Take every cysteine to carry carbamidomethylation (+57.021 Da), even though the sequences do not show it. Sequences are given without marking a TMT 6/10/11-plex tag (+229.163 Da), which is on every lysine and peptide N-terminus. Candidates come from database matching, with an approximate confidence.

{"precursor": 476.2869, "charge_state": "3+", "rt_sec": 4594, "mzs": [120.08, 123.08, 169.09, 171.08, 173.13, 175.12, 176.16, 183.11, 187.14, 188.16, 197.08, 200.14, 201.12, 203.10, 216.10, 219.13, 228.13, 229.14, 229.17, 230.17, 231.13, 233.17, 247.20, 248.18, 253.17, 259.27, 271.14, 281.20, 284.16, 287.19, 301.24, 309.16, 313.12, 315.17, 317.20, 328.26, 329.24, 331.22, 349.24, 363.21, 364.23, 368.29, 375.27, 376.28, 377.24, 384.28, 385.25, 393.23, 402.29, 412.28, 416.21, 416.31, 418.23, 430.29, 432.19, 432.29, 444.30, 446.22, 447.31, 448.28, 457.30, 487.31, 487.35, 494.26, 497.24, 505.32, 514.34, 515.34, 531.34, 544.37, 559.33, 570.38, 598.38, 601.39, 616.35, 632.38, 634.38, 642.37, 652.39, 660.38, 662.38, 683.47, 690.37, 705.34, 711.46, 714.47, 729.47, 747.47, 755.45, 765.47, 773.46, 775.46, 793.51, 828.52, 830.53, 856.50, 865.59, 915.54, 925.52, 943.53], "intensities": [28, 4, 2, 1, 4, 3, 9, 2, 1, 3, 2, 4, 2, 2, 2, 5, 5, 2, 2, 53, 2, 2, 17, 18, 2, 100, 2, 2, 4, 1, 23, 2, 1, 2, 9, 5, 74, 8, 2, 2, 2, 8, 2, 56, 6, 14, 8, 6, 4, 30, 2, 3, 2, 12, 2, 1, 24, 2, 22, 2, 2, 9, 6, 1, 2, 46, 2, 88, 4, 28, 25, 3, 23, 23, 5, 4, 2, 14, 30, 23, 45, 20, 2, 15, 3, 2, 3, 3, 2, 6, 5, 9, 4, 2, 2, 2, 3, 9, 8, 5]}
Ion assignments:
120.08  immonium F
230.17  tag ion
253.17  y2++
331.22  b1
376.28  y1
416.31  a2
444.30  b2
487.31  y2-H2O
487.35  a3
505.32  y2
515.34  b3
598.38  b4-CH4SO
634.38  y3-H2O
652.39  y3
662.38  b4
711.46  b5-CH4SO
747.47  y4-H2O
765.47  y4
775.46  b5
Proposed sequence: TLAM[Oxidation]IFEK, probability 90%
Chemical formula: C60[13C]8H113N11[15N]2O17S | Calculated mass: 1425.8307 Da | Error: +5.7 ppm | Explained intensity: 40% | Source protein: Ornithine carbamoyltransferase (argF, P18186) | Protein positions: 48-55 | Protein's organism: Bacillus subtilis | Measured neutral mass: 1425.839 Da | Stretches of unproven order: none

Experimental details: Taxonomy: Bacillus subtilis PY79. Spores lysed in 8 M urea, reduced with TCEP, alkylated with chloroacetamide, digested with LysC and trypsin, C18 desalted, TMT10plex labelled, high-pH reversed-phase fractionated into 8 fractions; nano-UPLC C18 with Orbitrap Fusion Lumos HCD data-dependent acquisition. Sample details: strain: PY79; material: mature spores; extract: high pH reversed-phase peptide fraction; fraction: 6. Digestion was done with trypsin.